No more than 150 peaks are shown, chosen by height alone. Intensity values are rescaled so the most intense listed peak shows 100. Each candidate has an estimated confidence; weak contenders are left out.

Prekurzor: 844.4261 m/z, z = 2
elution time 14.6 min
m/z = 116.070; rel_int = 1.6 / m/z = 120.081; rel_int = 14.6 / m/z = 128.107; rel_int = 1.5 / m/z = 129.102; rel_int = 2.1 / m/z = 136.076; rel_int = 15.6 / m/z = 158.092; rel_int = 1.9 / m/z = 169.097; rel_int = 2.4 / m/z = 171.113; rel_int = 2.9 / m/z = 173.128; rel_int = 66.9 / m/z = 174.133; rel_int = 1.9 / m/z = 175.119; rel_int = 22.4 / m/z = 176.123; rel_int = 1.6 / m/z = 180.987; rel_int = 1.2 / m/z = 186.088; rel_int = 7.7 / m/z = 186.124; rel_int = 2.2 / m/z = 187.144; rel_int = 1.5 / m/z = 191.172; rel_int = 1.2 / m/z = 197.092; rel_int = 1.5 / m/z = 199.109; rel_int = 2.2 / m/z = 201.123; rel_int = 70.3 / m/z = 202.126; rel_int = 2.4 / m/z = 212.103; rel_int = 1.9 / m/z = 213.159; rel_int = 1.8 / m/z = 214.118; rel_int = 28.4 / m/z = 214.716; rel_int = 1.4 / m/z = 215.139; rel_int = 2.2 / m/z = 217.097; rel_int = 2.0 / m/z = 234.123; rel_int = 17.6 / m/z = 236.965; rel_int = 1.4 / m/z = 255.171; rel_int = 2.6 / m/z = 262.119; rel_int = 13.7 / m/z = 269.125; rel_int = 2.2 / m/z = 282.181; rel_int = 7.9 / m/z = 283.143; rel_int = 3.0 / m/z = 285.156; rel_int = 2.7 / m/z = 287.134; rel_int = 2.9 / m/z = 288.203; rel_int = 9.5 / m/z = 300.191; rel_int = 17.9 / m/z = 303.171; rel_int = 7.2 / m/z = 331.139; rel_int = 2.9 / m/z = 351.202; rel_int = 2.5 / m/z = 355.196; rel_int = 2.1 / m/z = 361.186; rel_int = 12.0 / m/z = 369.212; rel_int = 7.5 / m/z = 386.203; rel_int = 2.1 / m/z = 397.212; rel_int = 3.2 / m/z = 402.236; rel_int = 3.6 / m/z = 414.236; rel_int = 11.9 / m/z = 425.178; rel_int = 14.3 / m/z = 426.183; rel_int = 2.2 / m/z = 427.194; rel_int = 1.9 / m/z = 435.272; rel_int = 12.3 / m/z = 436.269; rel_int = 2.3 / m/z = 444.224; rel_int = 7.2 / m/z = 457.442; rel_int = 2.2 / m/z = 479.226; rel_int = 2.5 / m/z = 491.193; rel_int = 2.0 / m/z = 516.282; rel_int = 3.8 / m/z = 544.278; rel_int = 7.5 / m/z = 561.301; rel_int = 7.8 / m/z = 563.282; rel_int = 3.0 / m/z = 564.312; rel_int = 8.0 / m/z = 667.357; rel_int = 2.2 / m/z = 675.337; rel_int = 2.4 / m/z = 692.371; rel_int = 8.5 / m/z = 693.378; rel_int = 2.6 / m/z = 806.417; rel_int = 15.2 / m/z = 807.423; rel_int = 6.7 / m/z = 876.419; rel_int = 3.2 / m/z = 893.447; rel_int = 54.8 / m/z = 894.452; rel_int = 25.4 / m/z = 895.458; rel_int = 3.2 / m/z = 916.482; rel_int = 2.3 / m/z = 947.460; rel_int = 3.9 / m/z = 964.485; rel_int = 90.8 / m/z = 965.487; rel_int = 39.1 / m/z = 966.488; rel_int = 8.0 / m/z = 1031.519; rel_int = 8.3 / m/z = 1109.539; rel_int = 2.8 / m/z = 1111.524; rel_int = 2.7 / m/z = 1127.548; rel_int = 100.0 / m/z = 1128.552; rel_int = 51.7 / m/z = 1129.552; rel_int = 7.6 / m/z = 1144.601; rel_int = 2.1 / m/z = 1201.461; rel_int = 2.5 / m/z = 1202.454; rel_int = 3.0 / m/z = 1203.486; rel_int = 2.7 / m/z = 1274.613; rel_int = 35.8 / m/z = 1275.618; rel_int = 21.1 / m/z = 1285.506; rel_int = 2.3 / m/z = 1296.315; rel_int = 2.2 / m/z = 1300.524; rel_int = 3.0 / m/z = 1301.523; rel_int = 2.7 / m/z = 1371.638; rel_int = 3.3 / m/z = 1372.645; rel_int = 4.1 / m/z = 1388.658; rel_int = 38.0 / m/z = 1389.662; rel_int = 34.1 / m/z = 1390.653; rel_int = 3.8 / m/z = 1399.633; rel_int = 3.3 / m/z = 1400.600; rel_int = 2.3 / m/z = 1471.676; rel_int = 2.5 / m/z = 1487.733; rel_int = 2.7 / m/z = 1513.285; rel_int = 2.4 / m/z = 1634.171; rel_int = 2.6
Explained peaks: 175.119 y1, 288.203 y2, 435.272 y3, 564.312 y4, 692.371 y5, 806.417 y6, 893.447 y7, 964.485 y8, 1127.548 y9, 1274.613 y10, 1388.658 y11, 1487.733 y12, 201.123 b2, 300.191 b3, 414.236 b4, 561.301 b5, 158.092 y1-NH3, 876.419 y7-NH3, 947.460 y8-NH3, 1109.539 y9-H2O, 1371.638 y11-NH3, 282.181 b3-H2O, 397.212 b4-NH3, 544.278 b5-NH3, 173.128 a2, 186.124 internal VN-CO, 213.159 internal LV, 214.118 internal VN, 234.123 internal NF-CO, 262.119 internal NF, 361.186 internal VNF, 120.081 imm. F, 136.076 imm. Y, 174.133 a2 iso1, 176.123 y1 iso1, 202.126 b2 iso1, 693.378 y5 iso1, 807.423 y6 iso1, 894.452 y7 iso1, 895.458 y7 iso2, 965.487 y8 iso1, 966.488 y8 iso2, 1128.552 y9 iso1, 1129.552 y9 iso2, 1275.618 y10 iso1, 1372.645 y11-NH3 iso1, 1389.662 y11 iso1
Match: SLVNFYASNQEFIR
Conf.: 99%
Modified residues: none | Elemental formula: C77H114N20O23 | Matched intensity: 84% | Backbone bonds with an ion: 12 of 13 | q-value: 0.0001 | Protein match: DNA ligase (ligA, O25336) | Stretches of unproven order: S1-L2

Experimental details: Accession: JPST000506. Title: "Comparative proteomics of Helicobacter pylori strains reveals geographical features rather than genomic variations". The proteins had been digested by trypsin.